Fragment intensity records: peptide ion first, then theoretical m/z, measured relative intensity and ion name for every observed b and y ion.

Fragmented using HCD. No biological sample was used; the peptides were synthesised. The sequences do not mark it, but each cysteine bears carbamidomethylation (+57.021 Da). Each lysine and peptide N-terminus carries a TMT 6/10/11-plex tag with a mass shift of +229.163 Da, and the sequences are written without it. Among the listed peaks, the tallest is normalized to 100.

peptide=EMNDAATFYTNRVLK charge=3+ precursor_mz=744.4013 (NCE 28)
  359.213 <55%> = b1
  372.768 <7%> = y4++
  376.276 <86%> = y1
  429.790 <5%> = y5++
  480.314 <8%> = y6++
  489.360 <57%> = y2
  490.253 <19%> = b2
  561.845 <5%> = y7++
  588.428 <47%> = y3
  604.296 <12%> = b3
  635.379 <12%> = y8++
  685.903 <9%> = y9++
  719.323 <100%> = b4
  721.422 <7%> = y10++
  756.940 <97%> = y11++
  790.360 <37%> = b5
  814.454 <16%> = y12++
  822.388 <13%> = b12++
  861.397 <34%> = b6
  871.475 <19%> = y13++
  928.464 <15%> = b14++
  936.996 <50%> = y14++
  959.620 <11%> = y6
  962.445 <31%> = b7
  1109.513 <23%> = b8
  1122.683 <13%> = y7
  1269.752 <11%> = y8
  1272.577 <10%> = b9
  1370.799 <11%> = y9
  1441.836 <8%> = y10
  1512.874 <5%> = y11

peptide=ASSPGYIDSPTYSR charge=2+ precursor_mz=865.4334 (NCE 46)
  175.119 <84%> = y1
  262.151 <22%> = y2
  301.207 <100%> = b1
  388.239 <87%> = b2
  413.190 <5%> = y7++
  425.214 <16%> = y3
  475.271 <70%> = b3
  526.262 <5%> = y4
  572.324 <1%> = b4
  623.315 <25%> = y5
  629.346 <87%> = b5
  710.347 <93%> = y6
  792.409 <40%> = b6
  825.374 <5%> = y7
  905.493 <4%> = b7
  938.458 <2%> = y8
  1020.520 <13%> = b8
  1101.521 <1%> = y9
  1107.552 <2%> = b9
  1158.543 <2%> = y10
  1255.595 <4%> = y11

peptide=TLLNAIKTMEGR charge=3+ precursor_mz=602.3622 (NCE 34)
  175.119 <31%> = y1
  232.140 <100%> = y2
  331.218 <34%> = b1
  361.183 <5%> = y3
  444.302 <42%> = b2
  475.768 <8%> = y6++
  492.223 <10%> = y4
  532.310 <6%> = y7++
  557.386 <36%> = b3
  567.829 <10%> = y8++
  593.271 <15%> = y5
  606.908 <35%> = b7++
  624.850 <18%> = y9++
  657.431 <23%> = b8++
  671.429 <44%> = b4
  681.392 <23%> = y10++
  722.952 <13%> = b9++
  737.934 <27%> = y11++
  742.466 <32%> = b5
  787.473 <46%> = b10++
  815.984 <39%> = b11++
  855.550 <15%> = b6
  950.529 <14%> = y6
  1063.613 <8%> = y7
  1134.650 <6%> = y8
  1248.693 <11%> = y9
  1361.777 <3%> = y10

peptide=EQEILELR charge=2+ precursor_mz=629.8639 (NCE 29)
  175.119 <24%> = y1
  288.203 <100%> = y2
  359.213 <12%> = b1
  417.246 <2%> = y3
  487.271 <4%> = b2
  530.330 <2%> = y4
  616.314 <20%> = b3
  643.414 <13%> = y5
  729.398 <21%> = b4
  772.456 <4%> = y6
  842.482 <20%> = b5
  900.515 <11%> = y7
  971.525 <100%> = b6
  1084.609 <14%> = b7

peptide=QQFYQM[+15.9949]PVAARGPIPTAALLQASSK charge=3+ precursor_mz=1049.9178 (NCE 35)
  358.229 <100%> = b1
  376.276 <91%> = y1
  463.308 <48%> = y2
  486.287 <79%> = b2
  550.340 <61%> = y3
  621.377 <76%> = y4
  633.356 <81%> = b3
  658.393 <11%> = y11++
  749.435 <67%> = y5
  783.408 <11%> = b11++
  796.419 <67%> = b4
  862.520 <61%> = y6
  870.022 <11%> = y15++
  905.541 <13%> = y16++
  916.988 <8%> = b14++
  924.478 <85%> = b5
  941.060 <16%> = y17++
  975.604 <31%> = y7
  1039.120 <85%> = y19++
  1046.641 <24%> = y8
  1071.513 <27%> = b6
  1087.075 <9%> = b18++
  1117.678 <24%> = y9
  1143.617 <9%> = b19++
  1176.667 <12%> = y21++
  1299.707 <37%> = b22++
  1315.778 <71%> = y11
  1582.937 <21%> = y14

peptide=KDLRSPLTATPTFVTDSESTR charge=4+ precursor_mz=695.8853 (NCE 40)
  175.119 <29%> = y1
  276.167 <6%> = y2
  294.218 <1%> = b1++
  324.552 <3%> = b4+++
  351.731 <17%> = b2++
  353.562 <2%> = b5+++
  363.199 <28%> = y3
  385.913 <1%> = b6+++
  408.273 <2%> = b3++
  423.608 <5%> = b7+++
  457.290 <20%> = b8+++
  480.969 <24%> = b9+++
  486.324 <9%> = b4++
  492.241 <10%> = y4
  514.652 <26%> = b10+++
  529.840 <4%> = b5++
  547.003 <2%> = b11+++
  578.366 <2%> = b6++
  579.273 <100%> = y5
  580.685 <3%> = b12+++
  587.428 <3%> = b1
  634.908 <13%> = b7++
  685.432 <44%> = b8++
  694.300 <43%> = y6
  696.414 <12%> = b15+++
  702.455 <56%> = b2
  720.951 <51%> = b9++
  771.474 <52%> = b10++
  795.348 <97%> = y7
  820.001 <4%> = b11++
  870.525 <22%> = b12++
  894.416 <47%> = y8
  944.059 <3%> = b13++
  1041.485 <29%> = y9
  1142.532 <15%> = y10
  1239.585 <12%> = y11
  1440.894 <1%> = b9
  1541.942 <2%> = b10

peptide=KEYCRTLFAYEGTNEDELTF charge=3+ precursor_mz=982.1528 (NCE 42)
  166.086 <100%> = y1
  267.134 <76%> = y2
  294.218 <9%> = b1++
  358.739 <13%> = b2++
  520.286 <7%> = b4++
  587.428 <36%> = b1
  598.337 <23%> = b5++
  648.860 <11%> = b6++
  705.402 <37%> = b7++
  716.471 <20%> = b2
  778.937 <76%> = b8++
  814.455 <81%> = b9++
  879.534 <5%> = b3
  895.987 <35%> = b10++
  960.508 <49%> = b11++
  989.019 <32%> = b12++
  1039.565 <9%> = b4
  1096.564 <19%> = b14++
  1161.085 <6%> = b15++
  1218.599 <21%> = b16++

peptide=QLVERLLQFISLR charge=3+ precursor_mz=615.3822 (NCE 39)
  120.081 <21%> = imm(F)
  175.119 <100%> = y1
  288.203 <6%> = y2
  358.229 <37%> = b1
  375.235 <20%> = y3
  428.266 <27%> = b5++
  471.313 <50%> = b2
  484.808 <6%> = b6++
  488.319 <22%> = y4
  541.350 <17%> = b7++
  570.381 <50%> = b3
  573.361 <26%> = y9++
  605.379 <71%> = b8++
  635.388 <44%> = y5
  637.883 <5%> = y10++
  678.914 <56%> = b9++
  687.417 <10%> = y11++
  699.424 <27%> = b4
  735.456 <27%> = b10++
  743.959 <23%> = y12++
  763.446 <50%> = y6
  778.972 <39%> = b11++
  835.514 <16%> = b12++
  876.530 <39%> = y7
  989.614 <33%> = y8
  1081.693 <2%> = b7
  1209.752 <5%> = b8
  1356.820 <12%> = b9
  1469.904 <9%> = b10

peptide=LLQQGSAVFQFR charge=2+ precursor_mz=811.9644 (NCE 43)
  175.119 <45%> = y1
  322.187 <12%> = y2
  343.254 <100%> = b1
  450.246 <7%> = y3
  456.338 <51%> = b2
  584.397 <33%> = b3
  597.314 <11%> = y4
  696.383 <5%> = y5
  712.456 <12%> = b4
  767.420 <6%> = y6
  769.477 <8%> = b5
  854.452 <5%> = y7
  856.509 <19%> = b6
  911.473 <15%> = y8
  927.546 <24%> = b7
  1026.615 <9%> = b8
  1039.532 <9%> = y9
  1167.591 <10%> = y10
  1173.683 <2%> = b9
  1280.675 <14%> = y11

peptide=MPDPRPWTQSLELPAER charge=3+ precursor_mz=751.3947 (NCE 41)
  175.119 <21%> = y1
  304.162 <1%> = y2
  361.211 <35%> = b1
  458.263 <3%> = b2
  472.251 <11%> = y4
  573.290 <100%> = b3
  585.336 <16%> = y5
  713.361 <2%> = b10++
  713.870 <2%> = y12++
  714.378 <7%> = y6
  769.903 <1%> = b11++
  791.920 <2%> = y13++
  826.444 <1%> = b5
  827.462 <5%> = y7
  834.424 <3%> = b12++
  840.447 <81%> = y14++
  914.494 <9%> = y8
  1042.553 <7%> = y9
  1143.600 <12%> = y10
  1329.680 <6%> = y11
  1426.733 <32%> = y12